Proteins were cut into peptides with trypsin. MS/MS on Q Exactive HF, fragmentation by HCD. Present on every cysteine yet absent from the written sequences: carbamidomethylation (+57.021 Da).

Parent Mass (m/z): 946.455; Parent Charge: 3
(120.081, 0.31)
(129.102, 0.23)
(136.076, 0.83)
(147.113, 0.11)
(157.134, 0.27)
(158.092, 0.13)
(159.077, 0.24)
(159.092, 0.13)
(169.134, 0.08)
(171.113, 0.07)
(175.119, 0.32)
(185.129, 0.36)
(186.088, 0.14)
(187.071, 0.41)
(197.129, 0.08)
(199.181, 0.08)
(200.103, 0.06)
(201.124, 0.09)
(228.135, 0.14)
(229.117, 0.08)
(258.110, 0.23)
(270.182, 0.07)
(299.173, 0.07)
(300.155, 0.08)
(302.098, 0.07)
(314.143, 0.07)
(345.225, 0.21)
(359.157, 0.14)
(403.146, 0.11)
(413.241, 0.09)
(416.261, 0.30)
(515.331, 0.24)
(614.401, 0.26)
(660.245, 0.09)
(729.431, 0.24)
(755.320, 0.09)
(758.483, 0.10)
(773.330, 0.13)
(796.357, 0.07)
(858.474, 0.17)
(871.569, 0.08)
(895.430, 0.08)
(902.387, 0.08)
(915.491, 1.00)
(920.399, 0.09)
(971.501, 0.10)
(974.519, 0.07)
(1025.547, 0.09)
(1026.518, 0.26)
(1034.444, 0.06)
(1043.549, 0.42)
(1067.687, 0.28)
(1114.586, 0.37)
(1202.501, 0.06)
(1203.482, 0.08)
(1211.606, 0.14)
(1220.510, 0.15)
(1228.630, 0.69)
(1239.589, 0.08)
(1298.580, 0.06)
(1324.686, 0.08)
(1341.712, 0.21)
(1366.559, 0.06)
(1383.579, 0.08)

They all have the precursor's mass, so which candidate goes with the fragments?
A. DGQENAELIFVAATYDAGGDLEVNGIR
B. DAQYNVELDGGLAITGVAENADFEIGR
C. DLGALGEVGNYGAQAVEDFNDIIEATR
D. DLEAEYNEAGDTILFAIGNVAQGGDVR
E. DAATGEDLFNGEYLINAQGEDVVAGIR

The answer is E.

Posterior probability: 99%
Peak assignments: 120.081 Imm-F | 136.076 Imm-Y | 158.092 y1-NH3 | 159.077 a2 | 171.113 VA internal | 175.119 y1 | 186.088 NA internal | 187.071 b2 | 200.103 AQ internal | 201.124 DL-CO internal | 228.135 IN internal | 229.117 DL internal | 258.110 b3 | 270.182 VVA internal | 299.173 INA internal | 302.098 GED internal | 345.225 y3 | 359.157 b4 | 403.146 TGED internal | 416.261 y4 | 515.331 y5 | 614.401 y6 | 660.245 b7 | 729.431 y7 | 755.320 b8-H2O | 773.330 b8 | 858.474 y8 | 902.387 b9-H2O | 915.491 y9 | 920.399 b9 | 1025.547 y10-H2O | 1026.518 y10-NH3 | 1034.444 b10 | 1043.549 y10 | 1114.586 y11 | 1202.501 b12-H2O | 1203.482 b12-NH3 | 1211.606 y22²⁺ | 1220.510 b12 | 1228.630 y12 | 1324.686 y13-NH3 | 1341.712 y13 | 1366.559 b13-NH3 | 1383.579 b13